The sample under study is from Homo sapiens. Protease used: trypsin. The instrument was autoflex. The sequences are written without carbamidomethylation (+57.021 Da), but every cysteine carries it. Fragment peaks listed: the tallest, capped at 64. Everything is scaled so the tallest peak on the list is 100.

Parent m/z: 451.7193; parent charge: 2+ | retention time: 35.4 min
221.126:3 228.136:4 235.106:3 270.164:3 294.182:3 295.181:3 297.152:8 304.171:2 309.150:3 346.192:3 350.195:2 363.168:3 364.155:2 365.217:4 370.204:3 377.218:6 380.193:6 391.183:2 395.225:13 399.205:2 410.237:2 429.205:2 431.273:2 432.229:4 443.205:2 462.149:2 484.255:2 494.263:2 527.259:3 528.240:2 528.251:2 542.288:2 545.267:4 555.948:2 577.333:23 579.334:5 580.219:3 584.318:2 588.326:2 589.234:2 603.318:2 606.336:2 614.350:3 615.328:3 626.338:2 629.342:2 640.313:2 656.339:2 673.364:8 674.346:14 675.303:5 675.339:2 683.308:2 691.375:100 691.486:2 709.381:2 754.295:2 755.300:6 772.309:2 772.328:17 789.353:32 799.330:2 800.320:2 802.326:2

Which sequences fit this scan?
* INS[+79.9663]LTFK (prob. 95%)

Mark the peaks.
b(2) at 228.136, y(2) at 294.182, b(3)-H3PO4 at 297.152, y(6)-H3PO4 2+ at 346.192, y(3)-H2O at 377.218, y(3) at 395.225, b(4)-H3PO4 at 410.237, prec-NH3 2+ at 443.205, y(5)-H3PO4 at 577.333, y(5) at 675.303, y(6)-H3PO4 at 691.375, y(6)-NH3 at 772.328, y(6) at 789.353